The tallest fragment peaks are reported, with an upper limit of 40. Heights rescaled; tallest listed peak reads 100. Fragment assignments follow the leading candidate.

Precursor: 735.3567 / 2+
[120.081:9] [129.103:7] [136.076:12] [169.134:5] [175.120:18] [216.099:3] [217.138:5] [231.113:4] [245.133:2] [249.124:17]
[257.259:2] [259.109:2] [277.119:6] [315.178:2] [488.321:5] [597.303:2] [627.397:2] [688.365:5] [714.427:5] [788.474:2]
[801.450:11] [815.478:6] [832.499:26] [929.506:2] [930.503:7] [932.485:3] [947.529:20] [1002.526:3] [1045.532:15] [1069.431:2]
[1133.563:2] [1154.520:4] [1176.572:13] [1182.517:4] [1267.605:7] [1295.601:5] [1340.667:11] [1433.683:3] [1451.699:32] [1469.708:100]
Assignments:
120.081 immonium F
175.120 y1
249.124 a2
259.109 b2-H2O
277.119 b2
488.321 y4
597.303 y10^2
627.397 y5-NH3
714.427 y6-NH3
815.478 y7-NH3
832.499 y7
930.503 y8-NH3
947.529 y8
1045.532 y9-NH3
1069.431 b9
1154.520 a10
1176.572 y10-NH3
1182.517 b10
1267.605 a11
1295.601 b11
1340.667 y11
1469.708 prec
Suggested sequence: EFMDDTSRSIIR (prob. 99%)
Modifications: none; Bond coverage: 8 of 11; From protein: Small ribosomal subunit protein eS28 (RPS28, P62857); Residues: 33-44; Species: Homo sapiens; Observed mass: 1468.699 Da

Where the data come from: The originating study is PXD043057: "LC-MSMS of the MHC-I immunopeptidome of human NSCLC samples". This one is from Homo sapiens. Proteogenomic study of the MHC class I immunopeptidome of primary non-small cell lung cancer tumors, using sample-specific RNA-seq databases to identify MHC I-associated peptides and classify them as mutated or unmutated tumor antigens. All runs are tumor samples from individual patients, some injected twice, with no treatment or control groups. Sample details: material: lung tumor tissue; clinical group: non-small cell lung carcinoma; extract: MHC class I immunoprecipitation (W6/32), eluted peptides. No protease digestion was performed before the peptides were measured. Data acquired on orbitrap.